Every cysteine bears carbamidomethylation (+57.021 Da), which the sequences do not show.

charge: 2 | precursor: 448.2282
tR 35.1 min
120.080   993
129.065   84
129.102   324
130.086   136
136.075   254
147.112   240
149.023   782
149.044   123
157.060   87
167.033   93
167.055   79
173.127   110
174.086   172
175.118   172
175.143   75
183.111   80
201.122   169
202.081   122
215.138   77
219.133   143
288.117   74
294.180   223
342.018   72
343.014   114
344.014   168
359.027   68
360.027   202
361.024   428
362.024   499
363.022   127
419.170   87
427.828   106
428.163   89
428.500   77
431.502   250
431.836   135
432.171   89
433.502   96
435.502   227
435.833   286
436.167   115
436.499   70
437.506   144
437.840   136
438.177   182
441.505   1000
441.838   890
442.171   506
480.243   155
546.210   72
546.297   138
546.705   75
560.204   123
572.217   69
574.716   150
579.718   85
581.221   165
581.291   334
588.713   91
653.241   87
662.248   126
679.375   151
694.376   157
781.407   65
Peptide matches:
* NSLTGEFK: 95%
Calculated monoisotopic mass: 894.4447 Da | Precursor mass error: -3.2 ppm | Cleavages seen: 6 of 7 | From protein: Creatine kinase M-type (Ckm, P07310) | Residues: 163-170 | Species: Mus musculus | Observed mass: 894.442 Da | Specificity: one end was not made by the enzyme
Explained peaks: 120.080 -> Imm-F, 129.102 -> y1-H2O, 130.086 -> y1-NH3, 147.112 -> y1, 174.086 -> a2, 202.081 -> b2, 288.117 -> int TGE, 294.180 -> y2, 480.243 -> y4, 581.291 -> y5, 694.376 -> y6, 781.407 -> y7

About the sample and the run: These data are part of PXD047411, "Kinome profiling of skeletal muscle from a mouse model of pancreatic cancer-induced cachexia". The biological source of the sample is Mus musculus. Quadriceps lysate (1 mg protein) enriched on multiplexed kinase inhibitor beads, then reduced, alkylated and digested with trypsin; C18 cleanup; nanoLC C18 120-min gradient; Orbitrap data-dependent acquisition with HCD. The proteins had been digested by trypsin. Mass spectrometer: Q Exactive HF. Fragmentation method: HCD.